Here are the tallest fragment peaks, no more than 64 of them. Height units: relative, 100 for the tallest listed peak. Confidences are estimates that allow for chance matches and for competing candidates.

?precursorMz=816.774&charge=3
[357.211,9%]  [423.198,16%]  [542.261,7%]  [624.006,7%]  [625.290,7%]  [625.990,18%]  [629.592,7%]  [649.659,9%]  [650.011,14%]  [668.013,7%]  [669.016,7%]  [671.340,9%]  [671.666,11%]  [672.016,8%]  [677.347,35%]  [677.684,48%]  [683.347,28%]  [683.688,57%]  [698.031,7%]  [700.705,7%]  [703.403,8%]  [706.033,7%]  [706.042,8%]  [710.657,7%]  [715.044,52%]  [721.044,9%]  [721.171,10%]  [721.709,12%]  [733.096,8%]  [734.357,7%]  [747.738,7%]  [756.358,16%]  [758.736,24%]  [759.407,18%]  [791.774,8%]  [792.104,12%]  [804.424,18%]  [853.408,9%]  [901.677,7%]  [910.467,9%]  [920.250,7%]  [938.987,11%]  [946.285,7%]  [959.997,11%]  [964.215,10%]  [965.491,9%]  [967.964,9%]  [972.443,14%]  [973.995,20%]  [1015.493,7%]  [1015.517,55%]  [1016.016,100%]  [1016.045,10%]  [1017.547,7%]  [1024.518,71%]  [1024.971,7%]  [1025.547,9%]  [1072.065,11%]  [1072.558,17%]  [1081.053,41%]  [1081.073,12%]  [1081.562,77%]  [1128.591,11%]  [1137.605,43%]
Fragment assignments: {"b19-NH3 2+": 1016.016, "b20 2+ isotope": 1081.562, "b19 2+": 1024.518, "b19-H2O 2+": 1015.517, "b21 2+": 1137.605, "b20 2+": 1081.053, "b18 2+": 973.995, "b14 2+": 804.424, "b20-NH3 2+": 1072.558, "b6": 756.358, "b20-H2O 2+": 1072.065, "b21-H2O 2+": 1128.591, "b18-NH3 2+": 965.491, "internal KDI": 357.211, "b7": 853.408}
Interpretation: TKFYTDPVEAVKDIPNGATLLVG 90%
Mods: none; Monoisotopic mass: 2447.2948 Da; Share of listed intensity explained: 44%; Bonds covered: 7 of 22; Species: Mus musculus; Observed mass: 2447.300 Da; Stretches of unproven order: T1-D6, V8-I14, P15-A18, V22-G23

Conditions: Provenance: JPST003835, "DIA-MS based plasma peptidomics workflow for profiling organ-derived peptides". Taxon: Mus musculus. Conditions of this sample: material: cerebellum; extract: endogenous peptide extract. Protease: none. Instrument used: timsTOF HT.